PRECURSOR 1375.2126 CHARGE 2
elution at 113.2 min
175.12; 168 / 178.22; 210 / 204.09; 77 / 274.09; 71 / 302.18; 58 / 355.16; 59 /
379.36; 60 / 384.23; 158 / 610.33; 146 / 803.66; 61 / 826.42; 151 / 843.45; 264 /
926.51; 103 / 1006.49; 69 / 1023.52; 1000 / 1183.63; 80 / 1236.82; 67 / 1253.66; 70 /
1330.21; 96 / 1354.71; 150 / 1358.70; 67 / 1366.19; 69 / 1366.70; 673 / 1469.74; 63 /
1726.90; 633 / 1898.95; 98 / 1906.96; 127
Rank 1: NLRPEQLGDIC[Carbamidomethyl]VGNVLQPGAGAIMAR
ID confidence: 90%
Modifications: carbamidomethylation on C11; Mass error: -2.1 ppm; Share of listed intensity explained: 76%; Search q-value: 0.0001; From protein: 3-ketoacyl-CoA thiolase, peroxisomal (ACAA1, P09110); Location: 77-102; Organism: Homo sapiens; Specificity: one end was not made by the enzyme; Residues whose order the peaks leave open: N1-R3, P4-E5, Q6-L7, G8-D9, I10-V12, G13-Q17, P18-A25
Peak labels: 1023.52 [b9]; 1366.70 [parent-NH3^2]; 1726.90 [y17]; 843.45 [y9]; 175.12 [y1]; 384.23 [b3]; 826.42 [y9-NH3]; 1354.71 [y14]; 610.33 [b5]; 1906.96 [b17]; 1898.95 [y19]; 1006.49 [b9-NH3]; 355.16 [internal PEQ]

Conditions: The sample analysed here came from Homo sapiens. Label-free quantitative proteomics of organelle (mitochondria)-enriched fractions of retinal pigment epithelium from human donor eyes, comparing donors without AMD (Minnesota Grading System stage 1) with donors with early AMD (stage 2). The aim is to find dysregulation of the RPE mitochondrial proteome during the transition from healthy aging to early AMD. Experimental condition: material: retinal pigment epithelium, organelle-enriched fraction; clinical group: early AMD (Minnesota Grading System stage 2). The protease here was trypsin. Instrument used: Orbitrap Fusion Lumos.